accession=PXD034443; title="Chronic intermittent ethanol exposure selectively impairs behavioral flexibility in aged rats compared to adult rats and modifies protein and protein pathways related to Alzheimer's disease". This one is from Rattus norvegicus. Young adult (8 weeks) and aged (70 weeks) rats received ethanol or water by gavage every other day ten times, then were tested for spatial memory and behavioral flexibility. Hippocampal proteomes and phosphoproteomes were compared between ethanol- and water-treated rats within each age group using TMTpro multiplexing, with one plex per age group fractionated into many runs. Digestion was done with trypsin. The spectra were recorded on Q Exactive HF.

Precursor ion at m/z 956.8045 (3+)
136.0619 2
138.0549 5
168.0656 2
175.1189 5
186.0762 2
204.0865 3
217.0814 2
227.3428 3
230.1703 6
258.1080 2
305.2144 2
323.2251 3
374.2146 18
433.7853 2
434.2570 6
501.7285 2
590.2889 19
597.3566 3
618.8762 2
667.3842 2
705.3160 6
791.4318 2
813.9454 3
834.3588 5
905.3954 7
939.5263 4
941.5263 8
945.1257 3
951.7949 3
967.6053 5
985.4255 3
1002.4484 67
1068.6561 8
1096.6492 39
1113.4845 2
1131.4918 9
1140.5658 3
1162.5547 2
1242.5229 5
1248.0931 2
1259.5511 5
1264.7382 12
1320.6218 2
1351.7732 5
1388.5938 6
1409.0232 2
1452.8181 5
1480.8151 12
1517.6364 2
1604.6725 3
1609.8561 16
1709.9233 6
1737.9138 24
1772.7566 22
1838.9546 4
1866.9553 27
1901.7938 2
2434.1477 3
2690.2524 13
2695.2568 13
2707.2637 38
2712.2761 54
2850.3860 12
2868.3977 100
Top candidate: [+304.2071]-EK[+304.2071]TEPASEEQEPAEDTDQAR, 99%
PTMs: a TMTpro tag on the N-terminus and a TMTpro tag on K2; Chemical formula: C106[13C]14H192N28[15N]4O48; Precursor mass error: -0.0 ppm; Intensity explained: 71%; Backbone bonds with an ion: 17 of 19; Precursor neutral mass: 2867.392 Da; Stretches of unproven order: T16-D17, Q18-A19
Annotation: y1 at 175.1189, int SE at 217.0814, int EQ at 258.1080, intact tag at 305.2144, y3 at 374.2146, b2(2+) at 433.7853, b1 at 434.2570, y9(2+) at 501.7285, y5 at 590.2889, b5(2+) at 597.3566, b7-18(2+) at 667.3842, y6 at 705.3160, y7 at 834.3588, y8 at 905.3954, b3 at 967.6053, y9-17 at 985.4255, y9 at 1002.4484, a4 at 1068.6561, b4 at 1096.6492, y10-18 at 1113.4845, y10 at 1131.4918, y11-17 at 1242.5229, b17(2+) at 1248.0931, y11 at 1259.5511, b6 at 1264.7382, b7 at 1351.7732, y12 at 1388.5938, a8 at 1452.8181, b8 at 1480.8151, y13 at 1517.6364, y14 at 1604.6725, b9 at 1609.8561, a10 at 1709.9233, b10 at 1737.9138, y16 at 1772.7566, a11 at 1838.9546, b11 at 1866.9553, y17 at 1901.7938, prec at 2868.3977